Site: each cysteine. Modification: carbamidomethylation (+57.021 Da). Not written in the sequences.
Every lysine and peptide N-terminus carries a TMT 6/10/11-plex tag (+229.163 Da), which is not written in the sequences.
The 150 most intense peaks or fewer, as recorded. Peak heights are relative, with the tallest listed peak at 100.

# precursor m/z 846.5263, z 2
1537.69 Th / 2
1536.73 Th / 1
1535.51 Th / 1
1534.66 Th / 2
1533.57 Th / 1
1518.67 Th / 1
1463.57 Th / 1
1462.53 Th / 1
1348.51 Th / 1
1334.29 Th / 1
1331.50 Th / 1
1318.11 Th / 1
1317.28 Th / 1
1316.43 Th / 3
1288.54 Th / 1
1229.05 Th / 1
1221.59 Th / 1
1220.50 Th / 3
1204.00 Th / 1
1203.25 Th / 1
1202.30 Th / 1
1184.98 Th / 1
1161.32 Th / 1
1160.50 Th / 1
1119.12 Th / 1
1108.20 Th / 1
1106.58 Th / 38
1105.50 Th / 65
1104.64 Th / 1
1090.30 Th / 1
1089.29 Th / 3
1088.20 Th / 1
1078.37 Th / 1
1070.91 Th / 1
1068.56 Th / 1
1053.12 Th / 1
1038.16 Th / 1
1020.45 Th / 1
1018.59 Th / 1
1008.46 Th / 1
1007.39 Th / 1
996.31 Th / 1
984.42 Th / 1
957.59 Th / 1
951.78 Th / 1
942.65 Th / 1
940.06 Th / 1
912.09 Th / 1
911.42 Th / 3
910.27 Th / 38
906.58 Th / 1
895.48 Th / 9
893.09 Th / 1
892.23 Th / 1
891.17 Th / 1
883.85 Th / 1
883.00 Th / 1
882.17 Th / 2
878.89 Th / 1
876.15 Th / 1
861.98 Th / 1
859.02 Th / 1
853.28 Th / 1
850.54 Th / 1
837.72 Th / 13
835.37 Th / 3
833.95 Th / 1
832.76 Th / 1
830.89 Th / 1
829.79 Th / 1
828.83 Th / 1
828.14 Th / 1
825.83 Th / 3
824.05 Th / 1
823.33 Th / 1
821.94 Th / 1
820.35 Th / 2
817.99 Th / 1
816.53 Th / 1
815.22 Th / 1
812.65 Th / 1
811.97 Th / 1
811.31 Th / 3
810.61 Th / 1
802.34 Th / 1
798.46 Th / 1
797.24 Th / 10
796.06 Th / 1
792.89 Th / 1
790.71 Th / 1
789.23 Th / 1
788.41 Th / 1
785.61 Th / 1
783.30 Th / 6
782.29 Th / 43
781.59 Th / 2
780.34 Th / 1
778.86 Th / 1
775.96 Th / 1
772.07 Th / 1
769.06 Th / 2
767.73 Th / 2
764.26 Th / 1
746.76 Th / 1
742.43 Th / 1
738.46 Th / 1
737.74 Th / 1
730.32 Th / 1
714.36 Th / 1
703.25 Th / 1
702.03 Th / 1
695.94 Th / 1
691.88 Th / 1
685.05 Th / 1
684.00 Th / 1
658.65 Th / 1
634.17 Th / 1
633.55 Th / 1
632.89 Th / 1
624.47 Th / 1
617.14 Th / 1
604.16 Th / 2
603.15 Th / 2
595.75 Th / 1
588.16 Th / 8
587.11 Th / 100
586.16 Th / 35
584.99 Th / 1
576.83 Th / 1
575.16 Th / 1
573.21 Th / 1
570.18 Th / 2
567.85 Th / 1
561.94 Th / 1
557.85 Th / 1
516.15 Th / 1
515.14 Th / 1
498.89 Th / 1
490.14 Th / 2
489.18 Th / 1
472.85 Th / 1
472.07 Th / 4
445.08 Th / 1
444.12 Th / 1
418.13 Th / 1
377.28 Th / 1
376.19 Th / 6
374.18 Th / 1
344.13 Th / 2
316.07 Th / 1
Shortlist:
1) NQDPIIPVPLK, probability 99%
Elemental formula: C73[13C]8H136N16[15N]2O20
Calculated mass: 1691.0387 Da
Cleavages seen: 6 of 10
Protein's organism: Mus musculus
Measured neutral mass: 1691.038 Da
Order taken from the database: N1-Q2, P4-I5, P7-V8, P9-L10
Assigned peaks: 376.19 y1; 377.28 y1+i; 472.07 b2; 586.16 y3; 587.11 b3; 588.16 b3+i; 782.29 y5; 783.30 y5+i; 797.24 b5; 895.48 y6; 910.27 b6; 911.42 b6+i; 1089.29 b8-17; 1090.30 b8-17+i; 1105.50 y8; 1106.58 y8+i; 1220.50 y9; 1221.59 y9+i; 1316.43 b10; 1317.28 b10+i

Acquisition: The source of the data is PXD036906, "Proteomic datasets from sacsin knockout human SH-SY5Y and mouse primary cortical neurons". The sample was taken from Mus musculus. Digest: trypsin. Ions fragmented via CID. Fragment masses are of low resolution, good to about 0.5 m/z.